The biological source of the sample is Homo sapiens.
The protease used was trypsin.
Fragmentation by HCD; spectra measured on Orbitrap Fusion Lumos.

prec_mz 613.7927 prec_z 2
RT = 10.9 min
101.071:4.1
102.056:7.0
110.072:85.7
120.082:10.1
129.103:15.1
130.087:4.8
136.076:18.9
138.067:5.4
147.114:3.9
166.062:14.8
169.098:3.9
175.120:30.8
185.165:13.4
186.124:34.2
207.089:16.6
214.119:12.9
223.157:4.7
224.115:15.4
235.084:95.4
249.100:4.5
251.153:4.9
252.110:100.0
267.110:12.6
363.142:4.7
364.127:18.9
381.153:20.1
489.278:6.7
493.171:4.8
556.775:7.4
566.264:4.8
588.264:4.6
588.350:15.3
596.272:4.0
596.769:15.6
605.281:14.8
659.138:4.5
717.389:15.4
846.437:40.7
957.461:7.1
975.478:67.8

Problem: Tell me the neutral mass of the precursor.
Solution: Take the m/z, subtract 1.00728, multiply what remains by 2, and you get 1225.571 Da.

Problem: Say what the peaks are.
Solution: {"175.120": "y1 +R", "489.278": "y4 +NSL", "588.350": "y5 +V", "717.389": "y6 +E", "846.437": "y7 +E", "975.478": "y8 +E", "556.775": "y9 2+ +H", "252.110": "b2 +NH", "381.153": "b3 +E", "957.461": "y8-H2O", "235.084": "b2-NH3", "363.142": "b3-H2O", "364.127": "b3-NH3", "493.171": "b4-NH3", "224.115": "a2", "605.281": "parent-NH3 2+", "186.124": "int. VN-CO", "214.119": "int. VN", "249.100": "int. HE-H2O", "267.110": "int. HE", "102.056": "imm. E", "110.072": "imm. H"}

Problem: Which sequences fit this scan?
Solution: {"NHEEEVNSLR": "99%"}